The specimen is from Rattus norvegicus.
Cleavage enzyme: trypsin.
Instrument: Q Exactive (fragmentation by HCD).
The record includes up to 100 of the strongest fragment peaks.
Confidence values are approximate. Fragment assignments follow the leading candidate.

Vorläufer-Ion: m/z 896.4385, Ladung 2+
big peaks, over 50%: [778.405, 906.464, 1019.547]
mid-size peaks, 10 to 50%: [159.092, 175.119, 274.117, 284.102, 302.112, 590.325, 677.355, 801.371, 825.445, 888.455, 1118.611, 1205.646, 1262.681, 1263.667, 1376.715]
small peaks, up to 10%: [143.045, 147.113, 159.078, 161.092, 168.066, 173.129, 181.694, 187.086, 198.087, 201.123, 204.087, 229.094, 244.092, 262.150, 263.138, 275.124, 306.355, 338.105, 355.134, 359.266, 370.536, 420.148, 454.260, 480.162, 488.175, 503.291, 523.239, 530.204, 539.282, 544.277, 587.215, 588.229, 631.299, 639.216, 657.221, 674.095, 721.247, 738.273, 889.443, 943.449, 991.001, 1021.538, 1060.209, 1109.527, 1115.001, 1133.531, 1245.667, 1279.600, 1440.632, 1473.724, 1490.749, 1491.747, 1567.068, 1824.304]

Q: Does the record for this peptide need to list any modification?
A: No, none.

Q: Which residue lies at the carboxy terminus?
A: Arginine, written R.

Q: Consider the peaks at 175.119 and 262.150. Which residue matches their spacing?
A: The gap is 87.031, which matches serine (S), residue mass 87.032.

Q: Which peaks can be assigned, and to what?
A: {"y(1) +R": 175.12, "y(2) +S": 262.15, "y(4) +QL": 503.29, "y(5) +S": 590.33, "y(6) +S": 677.36, "y(7) +T": 778.41, "y(8) +Q": 906.46, "y(9) +L": 1019.55, "y(10) +V": 1118.61, "y(11) +S": 1205.65, "y(12) +G": 1262.68, "y(13) +N": 1376.72, "y(14) +N": 1490.75, "b(2) +DW": 302.11, "b(4) +NN": 530.20, "b(5) +G": 587.22, "y(8)-H2O": 888.46, "y(8)-NH3": 889.44, "y(14)-NH3": 1473.72, "b(2)-H2O": 284.10, "b(6)-NH3": 657.22, "a(2)": 274.12, "LS-CO internal": 173.13, "LS internal": 201.12, "NN internal": 229.09, "Imm-W": 159.09, "y(14) 13C": 1491.75}

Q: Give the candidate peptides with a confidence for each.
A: {"DWNNGSVLQTSSQLSR": "99%"}

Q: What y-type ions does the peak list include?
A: y1, y2, y4, y5, y6, y7, y8, y9, y10, y11, y12, y13 and y14.